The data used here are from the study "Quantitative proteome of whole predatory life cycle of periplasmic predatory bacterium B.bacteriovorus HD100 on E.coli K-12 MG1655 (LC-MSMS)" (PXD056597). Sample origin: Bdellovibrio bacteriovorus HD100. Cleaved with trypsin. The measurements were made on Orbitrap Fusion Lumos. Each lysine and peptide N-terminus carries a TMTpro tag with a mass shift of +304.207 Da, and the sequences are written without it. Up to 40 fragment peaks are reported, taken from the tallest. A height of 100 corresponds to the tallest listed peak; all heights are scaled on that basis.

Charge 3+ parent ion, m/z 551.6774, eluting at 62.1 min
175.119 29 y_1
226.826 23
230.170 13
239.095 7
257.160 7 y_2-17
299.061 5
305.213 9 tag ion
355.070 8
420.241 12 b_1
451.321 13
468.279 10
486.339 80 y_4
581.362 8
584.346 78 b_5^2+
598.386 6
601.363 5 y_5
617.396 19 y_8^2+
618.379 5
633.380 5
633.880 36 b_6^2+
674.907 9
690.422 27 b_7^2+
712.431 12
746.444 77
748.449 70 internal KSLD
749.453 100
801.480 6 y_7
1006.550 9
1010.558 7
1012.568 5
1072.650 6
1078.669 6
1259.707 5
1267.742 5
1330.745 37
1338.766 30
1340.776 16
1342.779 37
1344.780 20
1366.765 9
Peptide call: DKSLDVLVR
Certainty: 99%
Molecular formula: C61[13C]14H131N15[15N]4O21 | Matched intensity: 43% | From protein: Lipoprotein (Bd1804, Q6MM41) | Location: 48-56 | Taxon: Bdellovibrio bacteriovorus | Measured neutral mass: 1652.010 Da